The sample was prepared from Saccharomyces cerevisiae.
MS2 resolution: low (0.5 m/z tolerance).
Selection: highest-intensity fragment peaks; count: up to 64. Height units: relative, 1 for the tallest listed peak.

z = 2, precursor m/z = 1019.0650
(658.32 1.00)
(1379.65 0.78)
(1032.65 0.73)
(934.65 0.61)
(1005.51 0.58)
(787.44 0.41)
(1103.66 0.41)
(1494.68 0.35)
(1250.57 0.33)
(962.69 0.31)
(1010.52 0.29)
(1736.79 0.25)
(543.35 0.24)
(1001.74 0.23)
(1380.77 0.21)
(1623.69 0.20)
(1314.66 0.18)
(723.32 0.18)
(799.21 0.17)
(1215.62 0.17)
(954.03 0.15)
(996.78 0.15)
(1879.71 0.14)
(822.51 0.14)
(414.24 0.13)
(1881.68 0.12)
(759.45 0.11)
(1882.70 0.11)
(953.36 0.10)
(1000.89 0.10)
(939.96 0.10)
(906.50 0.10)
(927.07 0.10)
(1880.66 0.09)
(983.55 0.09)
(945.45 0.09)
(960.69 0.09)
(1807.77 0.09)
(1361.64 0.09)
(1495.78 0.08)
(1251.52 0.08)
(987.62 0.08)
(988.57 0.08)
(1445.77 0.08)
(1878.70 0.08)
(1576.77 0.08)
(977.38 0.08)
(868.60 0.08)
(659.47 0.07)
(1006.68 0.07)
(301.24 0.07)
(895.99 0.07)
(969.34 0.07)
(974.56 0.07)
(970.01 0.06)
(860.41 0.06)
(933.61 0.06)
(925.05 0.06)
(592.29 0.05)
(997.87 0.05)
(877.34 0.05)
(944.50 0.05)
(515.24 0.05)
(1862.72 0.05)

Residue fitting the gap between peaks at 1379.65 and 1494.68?
For a gap of 115.03, the match is aspartate (D), with residue mass 115.03.

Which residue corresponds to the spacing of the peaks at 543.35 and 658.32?
For a gap of 114.97, the match is aspartate (D), with residue mass 115.03.

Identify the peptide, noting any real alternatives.
[+229.1629]-AIEDLFLEK[+114.0429]NLFK[+114.0429]
P(correct): 98%

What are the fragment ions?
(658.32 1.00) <b(4)>
(1379.65 0.78) <y(9)>
(1032.65 0.73) <?>
(934.65 0.61) <?>
(1005.51 0.58) <?>
(787.44 0.41) <?>
(1103.66 0.41) <?>
(1494.68 0.35) <y(10)>
(1250.57 0.33) <?>
(962.69 0.31) <?>
(1010.52 0.29) <?>
(1736.79 0.25) <y(12)>
(543.35 0.24) <b(3)>
(1001.74 0.23) <?>
(1380.77 0.21) <y(9) M+1>
(1623.69 0.20) <y(11)>
(1314.66 0.18) <?>
(723.32 0.18) <?>
(799.21 0.17) <?>
(1215.62 0.17) <?>
(954.03 0.15) <?>
(996.78 0.15) <?>
(1879.71 0.14) <?>
(822.51 0.14) <?>
(414.24 0.13) <b(2)>
(1881.68 0.12) <?>
(759.45 0.11) <?>
(1882.70 0.11) <?>
(953.36 0.10) <?>
(1000.89 0.10) <?>
(939.96 0.10) <?>
(906.50 0.10) <?>
(927.07 0.10) <?>
(1880.66 0.09) <?>
(983.55 0.09) <?>
(945.45 0.09) <?>
(960.69 0.09) <?>
(1807.77 0.09) <?>
(1361.64 0.09) <y(9)-18>
(1495.78 0.08) <y(10) M+1>
(1251.52 0.08) <?>
(987.62 0.08) <?>
(988.57 0.08) <?>
(1445.77 0.08) <?>
(1878.70 0.08) <?>
(1576.77 0.08) <?>
(977.38 0.08) <?>
(868.60 0.08) <?>
(659.47 0.07) <b(4) M+1>
(1006.68 0.07) <?>
(301.24 0.07) <b(1)>
(895.99 0.07) <?>
(969.34 0.07) <?>
(974.56 0.07) <?>
(970.01 0.06) <?>
(860.41 0.06) <y(5)-17>
(933.61 0.06) <?>
(925.05 0.06) <?>
(592.29 0.05) <?>
(997.87 0.05) <?>
(877.34 0.05) <y(5)>
(944.50 0.05) <?>
(515.24 0.05) <a(3)>
(1862.72 0.05) <?>

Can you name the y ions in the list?
y5, y9, y10, y11 and y12.

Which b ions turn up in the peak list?
b1, b2, b3 and b4.

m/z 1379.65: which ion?
The m/z 1379.65 peak is y(9), meaning the last 9 residues (LFLEKNLFK), charge 1+.